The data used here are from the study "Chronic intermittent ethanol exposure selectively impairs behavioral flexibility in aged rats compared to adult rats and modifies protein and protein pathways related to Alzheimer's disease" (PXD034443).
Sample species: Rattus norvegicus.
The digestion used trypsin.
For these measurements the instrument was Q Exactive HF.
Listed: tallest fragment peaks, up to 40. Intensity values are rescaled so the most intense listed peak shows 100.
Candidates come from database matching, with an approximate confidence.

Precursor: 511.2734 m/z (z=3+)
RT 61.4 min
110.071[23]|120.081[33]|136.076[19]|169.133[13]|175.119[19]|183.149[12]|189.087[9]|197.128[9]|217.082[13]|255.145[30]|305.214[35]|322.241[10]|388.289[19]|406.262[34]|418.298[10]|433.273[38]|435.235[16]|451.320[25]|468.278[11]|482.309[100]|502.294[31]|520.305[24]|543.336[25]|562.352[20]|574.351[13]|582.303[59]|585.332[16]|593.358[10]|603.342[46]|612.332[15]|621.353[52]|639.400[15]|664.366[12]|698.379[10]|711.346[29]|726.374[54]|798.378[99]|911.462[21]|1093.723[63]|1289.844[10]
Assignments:
m/z 120.081: F immonium
m/z 136.076: Y immonium
m/z 175.119: y1
m/z 189.087: ST internal
m/z 217.082: SE internal
m/z 255.145: y2-NH3
m/z 305.214: intact tag
m/z 433.273: b1
m/z 435.235: y3
m/z 502.294: b2-H2O
m/z 520.305: b2
m/z 582.303: y4
m/z 593.358: a3
m/z 603.342: b3-H2O
m/z 621.353: b3
m/z 711.346: y5
m/z 798.378: y6
m/z 911.462: y7
First choice: [TMTpro]-QSTLSEFYPR [0.99]
Chemical formula: C63[13C]7H107N15[15N]2O21 | Monoisotopic mass: 1530.8003 Da | Precursor error: -1.3 ppm | Explained intensity: 53% | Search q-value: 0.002 | Protein's organism: Rattus norvegicus | Precursor neutral mass: 1530.798 Da | Termini: one end was not made by the enzyme